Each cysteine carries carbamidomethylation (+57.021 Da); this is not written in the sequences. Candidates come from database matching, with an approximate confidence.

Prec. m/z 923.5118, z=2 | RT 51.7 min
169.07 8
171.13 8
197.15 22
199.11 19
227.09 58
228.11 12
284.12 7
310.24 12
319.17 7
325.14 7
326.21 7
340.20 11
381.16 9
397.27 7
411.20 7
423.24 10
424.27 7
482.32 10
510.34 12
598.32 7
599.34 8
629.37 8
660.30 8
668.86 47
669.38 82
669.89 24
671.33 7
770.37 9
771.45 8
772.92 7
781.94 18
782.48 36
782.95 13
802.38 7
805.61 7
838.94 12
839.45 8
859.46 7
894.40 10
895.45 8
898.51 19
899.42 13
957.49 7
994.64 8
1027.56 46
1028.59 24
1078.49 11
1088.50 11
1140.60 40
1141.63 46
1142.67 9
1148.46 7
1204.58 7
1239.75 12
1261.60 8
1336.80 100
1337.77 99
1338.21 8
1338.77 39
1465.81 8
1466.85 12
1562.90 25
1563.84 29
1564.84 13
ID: LGLPEPVIEQTAYLFR
Est. probability: 0.99
Chemical formula: C87H136N20O24 | Error: +2.9 ppm | Intensity explained: 53% | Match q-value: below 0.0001 | Organism: Nitrosopumilus maritimus | Precursor neutral mass: 1845.009 Da
What each peak is:
m/z 171.13: b2
m/z 284.12: b3
m/z 381.16: b4
m/z 482.32: a5
m/z 510.34: b5
m/z 598.32: y4
m/z 668.86: y11(2+)
m/z 669.38: y5
m/z 770.37: y6
m/z 772.92: y13-H2O(2+)
m/z 781.94: y13(2+)
m/z 898.51: y7
m/z 899.42: y7 M+1
m/z 1027.56: y8
m/z 1028.59: y8 M+1
m/z 1140.60: y9
m/z 1239.75: y10
m/z 1336.80: y11
m/z 1337.77: y11 M+1
m/z 1465.81: y12
m/z 1562.90: y13
m/z 1563.84: y13 M+1

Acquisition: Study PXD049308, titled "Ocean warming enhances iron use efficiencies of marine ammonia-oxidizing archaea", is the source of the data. organism=Nitrosopumilus maritimus SCM1. Recorded for this sample: strain: SCM1; material: whole cells; medium: trace metal clean medium with 1 mM ammonia. Proteins were digested with trypsin. The instrument in this experiment was Orbitrap Fusion. Low-resolution MS/MS; allow 0.5 m/z on fragment masses.